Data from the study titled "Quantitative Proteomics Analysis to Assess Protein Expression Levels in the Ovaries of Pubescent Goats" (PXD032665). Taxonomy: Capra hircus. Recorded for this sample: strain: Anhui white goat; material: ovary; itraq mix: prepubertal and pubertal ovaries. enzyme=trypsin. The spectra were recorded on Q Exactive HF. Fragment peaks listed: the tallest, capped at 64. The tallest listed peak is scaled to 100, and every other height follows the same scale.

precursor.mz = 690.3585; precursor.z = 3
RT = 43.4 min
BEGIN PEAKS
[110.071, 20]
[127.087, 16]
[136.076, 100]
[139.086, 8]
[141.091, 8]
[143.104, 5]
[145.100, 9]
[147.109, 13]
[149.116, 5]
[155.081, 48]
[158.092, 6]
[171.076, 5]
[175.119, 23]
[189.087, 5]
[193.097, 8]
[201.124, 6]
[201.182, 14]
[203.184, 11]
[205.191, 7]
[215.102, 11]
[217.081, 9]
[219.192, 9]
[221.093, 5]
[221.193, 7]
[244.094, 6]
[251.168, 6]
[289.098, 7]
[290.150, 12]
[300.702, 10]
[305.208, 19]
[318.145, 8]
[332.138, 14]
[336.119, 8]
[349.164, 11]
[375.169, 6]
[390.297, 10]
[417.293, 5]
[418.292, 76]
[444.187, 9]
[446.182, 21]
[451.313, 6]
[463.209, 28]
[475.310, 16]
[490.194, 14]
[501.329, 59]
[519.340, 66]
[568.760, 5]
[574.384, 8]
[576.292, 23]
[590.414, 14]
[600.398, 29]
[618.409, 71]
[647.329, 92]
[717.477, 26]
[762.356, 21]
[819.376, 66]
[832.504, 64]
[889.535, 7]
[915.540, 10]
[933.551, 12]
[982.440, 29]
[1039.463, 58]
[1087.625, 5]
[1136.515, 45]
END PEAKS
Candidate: [iTRAQ8plex]-LTVVDTPGYGDAINC[Propionamide]R
Conf.: very likely
Error: -1.4 ppm
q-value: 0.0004
From protein: Septin (SEPTIN2, A0A452G8J5)
Protein positions: 97-112
Measured neutral mass: 2068.054 Da
Stretches of unproven order: none
Fragment annotation: y1 (175.119), y2 (349.164), y3 (463.209), y4 (576.292), y5 (647.329), y6 (762.356), y7 (819.376), y8 (982.440), y9 (1039.463), y10 (1136.515), y10++ (568.760), b1 (418.292), b2 (519.340), b3 (618.409), b4 (717.477), b5 (832.504), b6 (933.551), b8 (1087.625), y1-NH3 (158.092), y2-NH3 (332.138), y3-NH3 (446.182), b2-H2O (501.329), b3-H2O (600.398), b6-H2O (915.540), a1 (390.297), a3 (590.414), int(PG-CO) (127.087), int(PG) (155.081), int(DT-CO) (189.087), int(GY-CO) (193.097), int(TV) (201.124), int(VD) (215.102), int(DT) (217.081), int(GY) (221.093), int(GDA) (244.094), int(NC[Propionamide]) (289.098), int(PGY) (318.145), int(YGD) (336.119), int(PGYGD) (490.194), imm(Y) (136.076)